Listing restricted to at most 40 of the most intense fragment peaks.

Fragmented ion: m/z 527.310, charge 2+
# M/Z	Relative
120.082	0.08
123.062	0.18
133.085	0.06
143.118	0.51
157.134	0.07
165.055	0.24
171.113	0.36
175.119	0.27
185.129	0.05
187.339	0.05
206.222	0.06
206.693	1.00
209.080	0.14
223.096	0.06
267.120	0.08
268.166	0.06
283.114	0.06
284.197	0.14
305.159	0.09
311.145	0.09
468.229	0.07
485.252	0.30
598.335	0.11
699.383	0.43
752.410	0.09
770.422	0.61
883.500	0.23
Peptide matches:
- GLLATIYFR - 99%
Modifications: none
Backbone bonds with an ion: 6 of 8
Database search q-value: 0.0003
Protein: Putative [LysW]-L-2-aminoadipate/[LysW]-L-glutamate phosphate reductase (lysY, Q8U0B6)
Neutral mass: 1052.605 Da
Residues whose order the peaks leave open: G1-L2, Y7-F8
Peak annotations: 770.422: y6, 143.118: a2, 699.383: y5, 171.113: b2, 485.252: y3, 175.119: y1, 883.500: y7, 284.197: b3, 598.335: y4, 305.159: y2-NH3, 752.410: y6-H2O, 120.082: imm. F, 468.229: y3-NH3, 157.134: internal-LA-CO, 185.129: internal-LA

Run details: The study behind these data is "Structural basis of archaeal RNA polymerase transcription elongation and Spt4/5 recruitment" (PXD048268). Species of origin: Pyrococcus furiosus. The digest was prepared with trypsin. Acquisition was done on Q Exactive HF.